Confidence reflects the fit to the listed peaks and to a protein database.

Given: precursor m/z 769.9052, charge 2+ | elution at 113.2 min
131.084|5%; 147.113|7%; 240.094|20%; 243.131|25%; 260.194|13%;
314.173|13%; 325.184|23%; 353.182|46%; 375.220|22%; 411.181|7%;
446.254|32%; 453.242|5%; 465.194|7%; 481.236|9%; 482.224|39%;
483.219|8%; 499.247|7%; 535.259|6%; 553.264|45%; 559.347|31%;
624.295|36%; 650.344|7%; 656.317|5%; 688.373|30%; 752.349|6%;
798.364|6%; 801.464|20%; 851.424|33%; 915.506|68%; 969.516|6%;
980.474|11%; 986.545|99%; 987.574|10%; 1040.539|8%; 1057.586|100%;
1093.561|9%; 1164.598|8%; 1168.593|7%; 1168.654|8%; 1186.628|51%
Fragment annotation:
y1 +K: 147.11
y2 +L: 260.19
y3 +D: 375.22
y4 +A: 446.25
y5 +I: 559.35
y7 +LE: 801.46
y8 +N: 915.51
y9 +A: 986.55
y10 +A: 1057.59
y11 +E: 1186.63
b2 +(pyro)-QQ: 240.09
b3 +I: 353.18
b4 +E: 482.22
b5 +A: 553.26
b6 +A: 624.30
b8 +NL: 851.42
b9 +E: 980.47
b10 +I: 1093.56
b11 +A: 1164.60
y9-NH3: 969.52
b4-NH3: 465.19
b5-H2O: 535.26
a3: 325.18
internal-IE: 243.13
internal-IEA: 314.17
Proposed peptide: (pyro)-QQIEAANLEIADLK
Probability correct: 0.99
PTMs: cyclisation to pyroglutamate on the N-terminus
Calculated mass: 1537.7988 Da
Backbone bonds with an ion: 12 of 13
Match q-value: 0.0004
Precursor neutral mass: 1537.796 Da

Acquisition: The sample under study is from Arabidopsis thaliana. Conditions of this sample: material: seedlings, GFP immunoprecipitate; extract: anti-GFP co-immunoprecipitation. The protease here was trypsin. Instrument = TripleTOF 5600.